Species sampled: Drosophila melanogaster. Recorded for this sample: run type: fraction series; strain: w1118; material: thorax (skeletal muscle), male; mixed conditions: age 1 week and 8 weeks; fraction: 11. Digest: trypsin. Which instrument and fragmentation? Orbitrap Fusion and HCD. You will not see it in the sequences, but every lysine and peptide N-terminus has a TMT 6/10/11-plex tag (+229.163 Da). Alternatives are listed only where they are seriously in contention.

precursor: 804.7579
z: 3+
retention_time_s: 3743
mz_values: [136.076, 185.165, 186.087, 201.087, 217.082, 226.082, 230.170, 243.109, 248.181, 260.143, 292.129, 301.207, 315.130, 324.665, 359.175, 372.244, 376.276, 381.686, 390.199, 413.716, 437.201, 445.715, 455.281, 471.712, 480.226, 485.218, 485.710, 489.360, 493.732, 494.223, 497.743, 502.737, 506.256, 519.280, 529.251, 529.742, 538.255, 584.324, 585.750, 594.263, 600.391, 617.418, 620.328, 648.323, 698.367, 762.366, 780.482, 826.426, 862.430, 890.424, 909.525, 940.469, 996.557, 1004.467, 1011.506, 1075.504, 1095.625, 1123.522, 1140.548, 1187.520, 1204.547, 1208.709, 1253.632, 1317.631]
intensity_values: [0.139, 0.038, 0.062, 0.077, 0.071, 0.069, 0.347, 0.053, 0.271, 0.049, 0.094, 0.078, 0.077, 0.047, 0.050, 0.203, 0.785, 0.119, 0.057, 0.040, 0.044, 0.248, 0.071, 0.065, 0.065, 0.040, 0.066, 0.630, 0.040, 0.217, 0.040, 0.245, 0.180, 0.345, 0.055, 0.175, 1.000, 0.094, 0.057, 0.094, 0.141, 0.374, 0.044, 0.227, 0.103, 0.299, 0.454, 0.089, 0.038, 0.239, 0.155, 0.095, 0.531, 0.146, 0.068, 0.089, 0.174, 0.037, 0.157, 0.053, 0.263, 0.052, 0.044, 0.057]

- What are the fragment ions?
  376.276: y1 +K | 489.360: y2 +L | 617.418: y3 +Q | 780.482: y4 +Y | 909.525: y5 +E | 996.557: y6 +S | 1095.625: y7 +V | 1208.709: y8 +L | 301.207: b1 +A | 372.244: b2 +A | 519.280: b3 +M(ox) | 648.323: b4 +E | 762.366: b5 +N | 890.424: b6 +Q | 1004.467: b7 +N | 1075.504: b8 +A | 1204.547: b9 +E | 1317.631: b10 +L | 600.391: y3-NH3 | 455.281: b3-CH4SO | 584.324: b4-CH4SO | 698.367: b5-CH4SO | 826.426: b6-CH4SO | 940.469: b7-CH4SO | 1011.506: b8-CH4SO | 1140.548: b9-CH4SO | 1187.520: b9-NH3 | 1253.632: b10-CH4SO | 620.328: a4 | 862.430: a6 | 186.087: internal-NA | 201.087: internal-AE | 217.082: internal-SE | 243.109: internal-NQ | 292.129: internal-YQ | 315.130: internal-NAE | 136.076: Imm-Y | 230.170: tag ion

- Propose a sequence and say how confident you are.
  {"AAM(ox)ENQNAELVSEYQLK": 0.99}

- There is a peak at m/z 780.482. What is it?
  Peak at m/z 780.482, assigned y4: the last 4 residues (YQLK), charge 1+.

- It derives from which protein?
  Epidermal growth factor receptor pathway substrate clone 15, isoform A (Eps-15, Q9W111), residues 604 to 620.

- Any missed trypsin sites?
  There are none.